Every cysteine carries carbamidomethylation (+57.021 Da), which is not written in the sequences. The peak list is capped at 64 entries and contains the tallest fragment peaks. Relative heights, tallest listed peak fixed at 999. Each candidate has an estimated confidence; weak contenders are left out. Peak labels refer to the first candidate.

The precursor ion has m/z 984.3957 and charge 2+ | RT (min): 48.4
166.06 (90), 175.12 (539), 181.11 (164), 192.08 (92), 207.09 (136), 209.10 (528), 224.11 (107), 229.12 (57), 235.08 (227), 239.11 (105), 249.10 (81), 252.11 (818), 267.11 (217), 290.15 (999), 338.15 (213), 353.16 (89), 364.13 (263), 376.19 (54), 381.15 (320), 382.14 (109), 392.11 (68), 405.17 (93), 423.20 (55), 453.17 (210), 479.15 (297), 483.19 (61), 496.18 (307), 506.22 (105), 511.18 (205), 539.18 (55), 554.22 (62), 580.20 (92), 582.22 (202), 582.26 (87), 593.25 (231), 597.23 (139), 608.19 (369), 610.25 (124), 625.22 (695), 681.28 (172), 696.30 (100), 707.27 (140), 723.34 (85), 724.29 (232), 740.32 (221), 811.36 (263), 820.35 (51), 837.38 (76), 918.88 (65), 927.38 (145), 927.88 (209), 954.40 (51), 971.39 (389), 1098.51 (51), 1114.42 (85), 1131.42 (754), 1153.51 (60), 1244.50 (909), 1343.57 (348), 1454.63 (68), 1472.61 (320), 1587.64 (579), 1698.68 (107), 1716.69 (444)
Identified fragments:
| m/z | ion |
|---|---|
| 175.12 | y1 |
| 290.15 | y2 |
| 405.17 | y3 |
| 506.22 | y4 |
| 593.25 | y5 |
| 740.32 | y6 |
| 811.36 | y7 |
| 971.39 | y8 |
| 1131.42 | y9 |
| 1244.50 | y10 |
| 1343.57 | y11 |
| 1472.61 | y12 |
| 1587.64 | y13 |
| 1716.69 | y14 |
| 927.38 | y15 2+ |
| 252.11 | b2 |
| 381.15 | b3 |
| 496.18 | b4 |
| 625.22 | b5 |
| 724.29 | b6 |
| 837.38 | b7 |
| 1698.68 | y14-H2O |
| 224.11 | a2 |
| 353.16 | a3 |
| 597.23 | a5 |
| 696.30 | a6 |
| 229.12 | internal EV |
| 239.11 | internal HE-CO |
| 249.10 | internal HE-H2O |
| 267.11 | internal HE |
| 364.13 | internal HED-H2O |
| 382.14 | internal HED |
| 392.11 | internal CCA |
| 511.18 | internal HEDE |
| 539.18 | internal CCAF |
| 927.88 | y15 2+ isotope |
Plausible peptides:
  [+43.0058]-AHEDEVLCCAFSTDDR	0.99
Monoisotopic mass: 1966.7785 Da
Precursor error: -0.9 ppm
Intensity explained: 73%
Bonds covered: 15 of 15
From protein: Apoptotic protease-activating factor 1 (APAF1, O14727)
Location: 655-670
Protein's organism: Homo sapiens
Measured neutral mass: 1966.777 Da

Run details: The biological material was derived from Homo sapiens. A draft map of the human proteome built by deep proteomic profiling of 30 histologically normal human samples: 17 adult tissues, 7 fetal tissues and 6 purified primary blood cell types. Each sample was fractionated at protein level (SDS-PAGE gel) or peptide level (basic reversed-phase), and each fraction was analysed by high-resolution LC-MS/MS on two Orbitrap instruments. The sample: clinical group: histologically normal; time: adult; material: monocytes; extract: basic reversed-phase peptide fractionation; method: basic reversed-phase fractionation, LTQ Orbitrap Elite; fraction: 26. Proteolysis was carried out with trypsin. MS2 fragmentation method: HCD.